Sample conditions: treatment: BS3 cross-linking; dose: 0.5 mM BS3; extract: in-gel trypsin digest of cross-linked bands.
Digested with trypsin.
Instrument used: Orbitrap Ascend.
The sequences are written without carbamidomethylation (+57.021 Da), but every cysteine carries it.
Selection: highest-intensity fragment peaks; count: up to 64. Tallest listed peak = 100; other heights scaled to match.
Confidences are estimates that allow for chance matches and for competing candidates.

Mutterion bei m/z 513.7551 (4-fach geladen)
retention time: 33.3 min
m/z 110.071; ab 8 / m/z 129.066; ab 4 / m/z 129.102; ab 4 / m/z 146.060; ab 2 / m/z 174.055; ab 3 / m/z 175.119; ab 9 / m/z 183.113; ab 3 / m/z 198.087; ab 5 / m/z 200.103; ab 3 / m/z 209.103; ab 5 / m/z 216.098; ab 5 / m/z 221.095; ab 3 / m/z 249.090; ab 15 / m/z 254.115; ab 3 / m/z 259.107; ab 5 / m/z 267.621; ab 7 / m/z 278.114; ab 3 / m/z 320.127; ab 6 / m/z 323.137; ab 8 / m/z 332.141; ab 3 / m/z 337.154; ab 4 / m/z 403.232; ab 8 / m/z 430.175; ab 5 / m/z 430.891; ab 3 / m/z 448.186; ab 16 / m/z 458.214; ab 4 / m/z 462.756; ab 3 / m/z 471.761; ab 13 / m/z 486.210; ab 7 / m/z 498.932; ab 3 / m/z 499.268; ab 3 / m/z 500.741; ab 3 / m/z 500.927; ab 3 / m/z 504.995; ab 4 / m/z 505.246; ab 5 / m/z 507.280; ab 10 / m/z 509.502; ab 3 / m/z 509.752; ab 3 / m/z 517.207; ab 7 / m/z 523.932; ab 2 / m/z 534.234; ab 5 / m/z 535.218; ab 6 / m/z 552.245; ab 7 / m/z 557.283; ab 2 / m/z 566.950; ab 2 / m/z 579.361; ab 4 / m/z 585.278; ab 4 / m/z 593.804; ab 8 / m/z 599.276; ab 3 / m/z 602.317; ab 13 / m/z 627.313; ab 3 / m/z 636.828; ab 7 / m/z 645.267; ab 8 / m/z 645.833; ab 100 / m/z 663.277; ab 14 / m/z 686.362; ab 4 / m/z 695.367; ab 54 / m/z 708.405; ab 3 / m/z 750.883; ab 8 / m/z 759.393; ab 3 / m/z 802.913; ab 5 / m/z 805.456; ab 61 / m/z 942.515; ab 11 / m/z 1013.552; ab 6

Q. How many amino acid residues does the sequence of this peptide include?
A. 17 residues long.

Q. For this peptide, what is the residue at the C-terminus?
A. Arginine [R].

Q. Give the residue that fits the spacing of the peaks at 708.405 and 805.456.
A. It works out to 97.051, which fits proline (P) (residue mass 97.053).

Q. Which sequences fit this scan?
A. M[Oxidation]TAQSQVSW[Trp->Kynurenin]AHPEYIKR
Confidence: fairly confident

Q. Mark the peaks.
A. 110.07 H immonium, 175.12 y1, 198.09 int(QS-H2O), 200.10 int(AQ), 209.10 int(AH), 216.10 int(QS), 221.10 a2, 249.09 b2, 278.11 int(SW[Trp->Kynurenin]), 320.13 b3, 403.23 y6²⁺, 430.18 b4-H2O, 430.89 y10³⁺, 448.19 b4, 462.76 y7-H2O²⁺, 471.76 y7²⁺, 486.21 int(SW[Trp->Kynurenin]AH), 507.28 y8²⁺, 509.50 parent-NH3⁴⁺, 509.75 parent-NH3⁴⁺ iso1, 517.21 b5-H2O, 535.22 b5, 579.36 y4, 593.80 y9-NH3²⁺, 599.28 b6-CH4SO, 602.32 y9²⁺, 636.83 y10-H2O²⁺, 645.27 b6-H2O, 645.83 y10²⁺, 663.28 b6, 686.36 y11-H2O²⁺, 695.37 y11²⁺, 708.41 y5, 750.88 y12-NH3²⁺, 759.39 y12²⁺, 802.91 y13²⁺, 805.46 y6, 942.52 y7, 1013.55 y8